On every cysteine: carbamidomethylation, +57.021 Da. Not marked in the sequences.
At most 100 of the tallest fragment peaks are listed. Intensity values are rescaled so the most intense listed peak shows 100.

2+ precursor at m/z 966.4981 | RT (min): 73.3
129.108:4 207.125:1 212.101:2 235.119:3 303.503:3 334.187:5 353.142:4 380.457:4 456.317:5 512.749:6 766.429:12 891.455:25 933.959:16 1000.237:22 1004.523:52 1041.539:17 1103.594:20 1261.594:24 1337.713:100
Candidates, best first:
1) (pyro)-QGSPLEPHVLPYLVEDR [90%]
Modified residues: cyclisation to pyroglutamate on the N-terminus
Monoisotopic mass: 1930.9789 Da
Precursor mass error: +1.4 ppm
Explained intensity: 71%
Bonds covered: 5 of 16
Neutral mass: 1930.982 Da
Order taken from the database: Q1-P4, L5-E6, P7-H8, P11-R17
Marked peaks: 891.46 y(7), 1004.52 y(8), 1103.59 y(9), 1337.71 y(11), 353.14 b(4), 1041.54 b(10), 512.75 b(10)-NH3(2+), 235.12 int(PH), 334.19 int(PHV)

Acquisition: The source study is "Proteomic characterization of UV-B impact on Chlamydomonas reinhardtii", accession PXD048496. Taxonomy: Chlamydomonas reinhardtii. The peptides result from digestion with trypsin. Acquired on Q Exactive HF.